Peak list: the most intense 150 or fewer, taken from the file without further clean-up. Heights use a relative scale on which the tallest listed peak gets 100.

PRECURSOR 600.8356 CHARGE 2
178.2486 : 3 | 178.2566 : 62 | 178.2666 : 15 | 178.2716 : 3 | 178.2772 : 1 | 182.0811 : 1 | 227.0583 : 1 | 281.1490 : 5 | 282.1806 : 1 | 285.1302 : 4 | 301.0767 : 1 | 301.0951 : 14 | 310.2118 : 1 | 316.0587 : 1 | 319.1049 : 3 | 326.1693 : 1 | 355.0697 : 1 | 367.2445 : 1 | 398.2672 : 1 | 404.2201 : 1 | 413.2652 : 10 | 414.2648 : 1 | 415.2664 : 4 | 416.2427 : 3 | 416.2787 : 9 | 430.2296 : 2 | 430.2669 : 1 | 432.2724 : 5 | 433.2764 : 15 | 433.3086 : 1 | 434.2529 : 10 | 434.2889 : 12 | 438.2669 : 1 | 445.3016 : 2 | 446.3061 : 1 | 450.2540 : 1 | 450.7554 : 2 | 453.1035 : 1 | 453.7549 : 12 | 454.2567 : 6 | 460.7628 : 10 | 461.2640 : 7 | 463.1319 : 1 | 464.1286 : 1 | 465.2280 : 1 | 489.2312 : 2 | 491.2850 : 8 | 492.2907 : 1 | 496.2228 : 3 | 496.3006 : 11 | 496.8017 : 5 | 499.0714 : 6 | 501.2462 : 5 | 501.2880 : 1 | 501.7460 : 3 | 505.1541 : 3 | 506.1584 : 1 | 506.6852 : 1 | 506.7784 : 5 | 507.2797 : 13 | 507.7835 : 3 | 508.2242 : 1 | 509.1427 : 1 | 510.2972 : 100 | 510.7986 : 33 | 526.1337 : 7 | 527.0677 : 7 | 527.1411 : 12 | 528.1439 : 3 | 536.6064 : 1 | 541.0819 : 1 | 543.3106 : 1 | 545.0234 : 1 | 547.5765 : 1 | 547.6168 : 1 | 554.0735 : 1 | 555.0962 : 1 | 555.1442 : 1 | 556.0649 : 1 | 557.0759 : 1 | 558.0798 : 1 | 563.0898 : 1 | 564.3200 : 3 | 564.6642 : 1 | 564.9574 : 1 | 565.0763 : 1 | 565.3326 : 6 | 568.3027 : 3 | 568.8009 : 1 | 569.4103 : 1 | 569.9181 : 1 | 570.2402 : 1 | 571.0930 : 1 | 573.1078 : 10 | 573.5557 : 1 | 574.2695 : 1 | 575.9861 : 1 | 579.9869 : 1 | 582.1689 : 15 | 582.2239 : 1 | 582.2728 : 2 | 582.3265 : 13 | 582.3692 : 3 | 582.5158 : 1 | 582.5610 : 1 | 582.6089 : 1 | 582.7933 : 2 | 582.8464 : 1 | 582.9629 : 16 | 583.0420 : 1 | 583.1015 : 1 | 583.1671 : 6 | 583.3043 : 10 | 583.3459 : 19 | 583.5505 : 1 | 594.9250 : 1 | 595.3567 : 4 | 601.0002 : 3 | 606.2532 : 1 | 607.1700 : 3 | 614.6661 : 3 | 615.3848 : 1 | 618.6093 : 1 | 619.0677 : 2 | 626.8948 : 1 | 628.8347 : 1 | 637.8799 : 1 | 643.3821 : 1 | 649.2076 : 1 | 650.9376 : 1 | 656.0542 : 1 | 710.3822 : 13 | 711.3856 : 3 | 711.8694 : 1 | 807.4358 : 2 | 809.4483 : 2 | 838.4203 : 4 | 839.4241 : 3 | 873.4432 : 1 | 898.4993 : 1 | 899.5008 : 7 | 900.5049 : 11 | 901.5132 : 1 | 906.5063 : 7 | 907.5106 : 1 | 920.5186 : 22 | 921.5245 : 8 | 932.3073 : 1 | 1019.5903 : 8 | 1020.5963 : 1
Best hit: LPREVDPLVY (very strong, 99%)
Modified residues: none; Monoisotopic mass: 1199.6550 Da; Mass error: +1.4 ppm; Explained intensity: 31%; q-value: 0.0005; Protein match: 26S proteasome regulatory subunit 10B (PSMC6, P62333); Taxon: Homo sapiens; Observed mass: 1199.657 Da; Stretches of unproven order: L1-R3, E4-V5
Fragment ions: 510.2972 is b9^2+, 510.7986 is b9^2+ M+1, 920.5186 is b8, 710.3822 is b6, 460.7628 is b8^2+, 921.5245 is b8 M+1, 491.2850 is y4, 1019.5903 is b9, 461.2640 is b8^2+ M+1, 281.1490 is y2, 595.3567 is b5, 711.3856 is b6 M+1, 807.4358 is b7, 367.2445 is b3, 1020.5963 is b9 M+1, 492.2907 is y4 M+1, 404.2201 is b7^2+, 182.0811 is y1, 501.2880 is b9-H2O^2+, 326.1693 is internal DPL, 310.2118 is internal PLV

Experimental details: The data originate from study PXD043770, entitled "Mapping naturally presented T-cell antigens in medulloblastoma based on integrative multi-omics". Taxonomy: Homo sapiens. Conditions of this sample: material: brain tumor tissue; clinical group: medulloblastoma; extract: HLA class I immunoprecipitation (W6/32). No enzymatic digestion preceded the measurement of these peptides. Instrument = Orbitrap Fusion Lumos; fragmentation = CID.